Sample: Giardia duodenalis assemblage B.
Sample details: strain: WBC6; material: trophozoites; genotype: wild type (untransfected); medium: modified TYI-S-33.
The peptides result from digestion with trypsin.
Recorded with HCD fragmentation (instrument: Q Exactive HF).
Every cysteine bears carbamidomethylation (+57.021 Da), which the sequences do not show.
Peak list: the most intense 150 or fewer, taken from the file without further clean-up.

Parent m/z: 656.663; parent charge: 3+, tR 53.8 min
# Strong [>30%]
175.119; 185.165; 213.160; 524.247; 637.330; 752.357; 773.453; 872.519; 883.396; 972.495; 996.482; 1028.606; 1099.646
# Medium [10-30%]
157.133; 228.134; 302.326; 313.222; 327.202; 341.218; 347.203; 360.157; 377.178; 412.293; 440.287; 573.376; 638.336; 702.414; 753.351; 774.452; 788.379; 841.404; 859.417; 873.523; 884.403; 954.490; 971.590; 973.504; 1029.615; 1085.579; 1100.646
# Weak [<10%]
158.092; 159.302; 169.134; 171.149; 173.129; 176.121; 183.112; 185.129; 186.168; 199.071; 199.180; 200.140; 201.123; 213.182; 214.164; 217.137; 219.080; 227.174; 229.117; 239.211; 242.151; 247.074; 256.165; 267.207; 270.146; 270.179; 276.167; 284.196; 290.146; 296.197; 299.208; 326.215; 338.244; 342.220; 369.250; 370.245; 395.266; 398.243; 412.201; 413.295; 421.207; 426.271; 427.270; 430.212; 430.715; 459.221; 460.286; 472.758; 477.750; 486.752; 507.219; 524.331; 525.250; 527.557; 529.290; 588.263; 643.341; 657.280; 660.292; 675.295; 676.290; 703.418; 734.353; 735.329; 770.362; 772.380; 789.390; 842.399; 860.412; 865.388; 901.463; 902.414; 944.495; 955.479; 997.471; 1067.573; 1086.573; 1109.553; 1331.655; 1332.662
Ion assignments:
- a2, 157.133
- y1-NH3, 158.092
- internal SL-CO, 173.129
- y1, 175.119
- y1 isotope, 176.121
- internal SL-H2O, 183.112
- b2, 185.129
- internal LL-CO, 199.180
- internal SL, 201.123
- internal MD-CO, 219.080
- internal LL, 227.174
- internal DL, 229.117
- internal MD, 247.074
- y2, 290.146
- b3-NH3, 296.197
- internal LKG, 299.208
- b3, 313.222
- internal LMD, 360.157
- b4, 370.245
- y3, 377.178
- b9-H2O^2, 421.207
- b9^2, 430.212
- b9^2 isotope, 430.715
- b10-H2O^2, 477.750
- b10^2, 486.752
- y4-NH3, 507.219
- y4, 524.247
- y4 isotope, 525.250
- y5, 637.330
- y5 isotope, 638.336
- b7, 643.341
- y6-H2O, 734.353
- y6-NH3, 735.329
- y6, 752.357
- b8, 772.380
- b9-H2O, 841.404
- b9, 859.417
- y7-H2O, 865.388
- y7, 883.396
- y7 isotope, 884.403
- b10-H2O, 954.490
- b10-NH3, 955.479
- b10, 972.495
- b10 isotope, 973.504
- y8, 996.482
- b11-H2O, 1067.573
- b11, 1085.579
- b11 isotope, 1086.573
- b13, 1331.655
- b13 isotope, 1332.662
Sequences that fit:
#1 ALKGGSEESLLMDLFSDR, probability 0.99
Modified residues: none; Monoisotopic mass: 1966.9670 Da; Intensity explained: 44%; Bonds covered: 14 of 17; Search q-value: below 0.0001; Measured neutral mass: 1966.967 Da; Residues whose order the peaks leave open: A1-L2, G5-E7
Probable co-eluting peptide: VLAGVVAELIATR [z=2] - b2 213.160, y2 276.167, b3 284.196, b4 341.218, y3 347.203, b5 440.287, y4 460.286, y5 573.376, y6 702.414, y7 773.453, y8 872.519, y9 971.590, y10 1028.606, y11 1099.646